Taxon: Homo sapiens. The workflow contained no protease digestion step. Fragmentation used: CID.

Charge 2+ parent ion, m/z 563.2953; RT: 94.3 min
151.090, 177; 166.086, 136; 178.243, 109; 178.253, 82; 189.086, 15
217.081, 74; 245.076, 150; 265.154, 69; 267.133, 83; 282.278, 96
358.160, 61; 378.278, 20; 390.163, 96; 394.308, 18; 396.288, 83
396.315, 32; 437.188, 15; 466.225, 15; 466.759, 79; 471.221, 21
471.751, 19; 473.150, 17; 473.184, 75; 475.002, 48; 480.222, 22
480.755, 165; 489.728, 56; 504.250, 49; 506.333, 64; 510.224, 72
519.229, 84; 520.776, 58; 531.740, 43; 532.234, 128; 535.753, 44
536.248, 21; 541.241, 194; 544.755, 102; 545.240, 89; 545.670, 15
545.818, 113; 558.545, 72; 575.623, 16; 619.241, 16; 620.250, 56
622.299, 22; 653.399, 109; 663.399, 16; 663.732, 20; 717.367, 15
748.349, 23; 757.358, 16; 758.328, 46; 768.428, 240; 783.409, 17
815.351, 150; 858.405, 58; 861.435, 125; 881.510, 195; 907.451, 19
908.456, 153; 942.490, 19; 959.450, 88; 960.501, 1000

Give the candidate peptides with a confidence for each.
1. DELDFKLVF (confidence 0.99)

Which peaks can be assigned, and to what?
166.086 y(1), 217.081 a(2), 245.076 b(2), 265.154 y(2), 358.160 b(3), 471.751 b(8)-H2O 2+, 473.184 b(4), 480.755 b(8) 2+, 506.333 y(4), 620.250 b(5), 653.399 y(5), 748.349 b(6), 768.428 y(6), 861.435 b(7), 881.510 y(7), 942.490 b(8)-H2O, 960.501 b(8)

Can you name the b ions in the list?
b2, b3, b4, b5, b6, b7 and b8.